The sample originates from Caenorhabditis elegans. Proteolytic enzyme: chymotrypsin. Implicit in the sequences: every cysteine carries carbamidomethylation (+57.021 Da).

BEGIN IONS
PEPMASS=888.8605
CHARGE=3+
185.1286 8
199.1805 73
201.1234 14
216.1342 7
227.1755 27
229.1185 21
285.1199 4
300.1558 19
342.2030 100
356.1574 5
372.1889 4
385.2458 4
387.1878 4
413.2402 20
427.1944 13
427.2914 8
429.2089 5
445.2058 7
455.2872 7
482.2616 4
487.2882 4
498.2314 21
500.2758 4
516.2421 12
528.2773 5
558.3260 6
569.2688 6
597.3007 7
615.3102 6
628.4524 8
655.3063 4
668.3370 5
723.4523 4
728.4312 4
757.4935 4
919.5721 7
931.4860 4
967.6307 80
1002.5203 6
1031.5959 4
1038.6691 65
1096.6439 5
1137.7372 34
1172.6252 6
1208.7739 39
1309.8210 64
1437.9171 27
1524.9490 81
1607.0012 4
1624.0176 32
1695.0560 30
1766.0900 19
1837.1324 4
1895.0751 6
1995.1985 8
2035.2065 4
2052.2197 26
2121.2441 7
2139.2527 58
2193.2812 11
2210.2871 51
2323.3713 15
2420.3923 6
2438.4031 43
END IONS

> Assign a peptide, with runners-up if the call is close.
LIDLASGGTAAAVSKTAVAPIERVKLL - confident

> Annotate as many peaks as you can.
185.1286: int LA
199.1805: a2
201.1234: int ID-CO
216.1342: int SK
227.1755: b2
229.1185: int ID
300.1558: int DLA
342.2030: b3
387.1878: int DLAS
413.2402: int IDLA
427.2914: a4
455.2872: b4
628.4524: y5
723.4523: int PIERVK
757.4935: y6
967.6307: y8
1038.6691: y9
1096.6439: y23-H2O^2
1137.7372: y10
1208.7739: y11
1309.8210: y12
1437.9171: y13
1524.9490: y14
1607.0012: y15-NH3
1624.0176: y15
1695.0560: y16
1766.0900: y17
1837.1324: y18
1995.1985: y20
2035.2065: y21-NH3
2052.2197: y21
2121.2441: y22-H2O
2139.2527: y22
2193.2812: y23-NH3
2210.2871: y23
2323.3713: y24
2420.3923: b25
2438.4031: y25

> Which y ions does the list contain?
y5, y6, y8, y9, y10, y11, y12, y13, y14, y15, y16, y17, y18, y20, y21, y22, y23, y24 and y25.